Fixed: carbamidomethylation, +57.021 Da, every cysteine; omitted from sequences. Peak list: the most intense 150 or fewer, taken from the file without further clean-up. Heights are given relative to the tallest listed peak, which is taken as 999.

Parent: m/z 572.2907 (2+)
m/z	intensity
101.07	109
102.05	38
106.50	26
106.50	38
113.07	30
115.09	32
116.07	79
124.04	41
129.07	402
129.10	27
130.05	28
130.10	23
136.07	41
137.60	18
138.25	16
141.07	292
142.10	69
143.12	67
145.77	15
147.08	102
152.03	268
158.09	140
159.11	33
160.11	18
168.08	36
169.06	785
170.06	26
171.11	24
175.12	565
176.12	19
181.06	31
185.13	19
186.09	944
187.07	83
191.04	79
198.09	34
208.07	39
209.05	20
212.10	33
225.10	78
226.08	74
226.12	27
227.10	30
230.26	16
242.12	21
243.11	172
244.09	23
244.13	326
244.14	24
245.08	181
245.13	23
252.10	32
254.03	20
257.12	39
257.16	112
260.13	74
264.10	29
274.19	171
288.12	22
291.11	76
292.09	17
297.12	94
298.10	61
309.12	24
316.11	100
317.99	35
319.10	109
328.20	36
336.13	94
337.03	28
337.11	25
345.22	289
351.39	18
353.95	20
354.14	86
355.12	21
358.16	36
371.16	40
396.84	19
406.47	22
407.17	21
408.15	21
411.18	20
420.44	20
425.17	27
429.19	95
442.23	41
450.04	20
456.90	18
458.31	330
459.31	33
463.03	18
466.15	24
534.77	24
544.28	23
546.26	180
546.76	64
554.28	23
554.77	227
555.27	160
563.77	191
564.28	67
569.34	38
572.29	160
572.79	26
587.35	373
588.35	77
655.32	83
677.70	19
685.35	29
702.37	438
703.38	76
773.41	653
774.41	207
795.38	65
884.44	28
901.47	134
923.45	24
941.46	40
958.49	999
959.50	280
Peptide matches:
  GQGQADELAVR (prob. 99%)
Mods: none
Calculated mass: 1142.5680 Da
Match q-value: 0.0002
From protein: Phosphoglycerate mutase family protein (Bm6322, A0A4E9FJB8)
Protein positions: 42-52
Protein's organism: Brugia malayi
Neutral mass: 1142.567 Da
Residues the ladder does not order: G1-Q2
Explained peaks: 175.12: y1, 274.19: y2, 345.22: y3, 458.31: y4, 587.35: y5, 702.37: y6, 773.41: y7, 901.47: y8, 958.49: y9, 186.09: b2, 243.11: b3, 371.16: b4, 257.16: y2-NH3, 328.20: y3-NH3, 569.34: y5-H2O, 685.35: y6-NH3, 884.44: y8-NH3, 442.23: y8-H2O++, 941.46: y9-NH3, 534.77: y10-H2O++, 168.08: b2-H2O, 169.06: b2-NH3, 225.10: b3-H2O, 226.08: b3-NH3, 354.14: b4-NH3, 425.17: b5-NH3, 158.09: a2, 563.77: precursor-NH3++, 572.29: precursor++, 143.12: internal-AV-CO, 171.11: internal-AV, 185.13: internal-LA, 187.07: internal-AD, 245.08: internal-DE, 257.12: internal-GQA, 298.10: internal-ADE-H2O, 316.11: internal-ADE, 358.16: internal-DEL, 429.19: internal-ADEL, 101.07: imm Q, 102.05: imm E, 170.06: b2-NH3 iso1, 176.12: y1 iso1, 459.31: y4 iso1, 564.28: precursor-NH3++ iso1, 572.79: precursor++ iso1, 588.35: y5 iso1, 703.38: y6 iso1, 774.41: y7 iso1, 959.50: y9 iso1

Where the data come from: The sample is from Brugia malayi. Experimental condition: material: whole worms; time: adult female; treatment: PNGase F deglycosylation in 18O water; extract: total tryptic peptides (no enrichment). Proteolytic enzyme: trypsin. MS2 spectra: HCD, acquired on Q Exactive.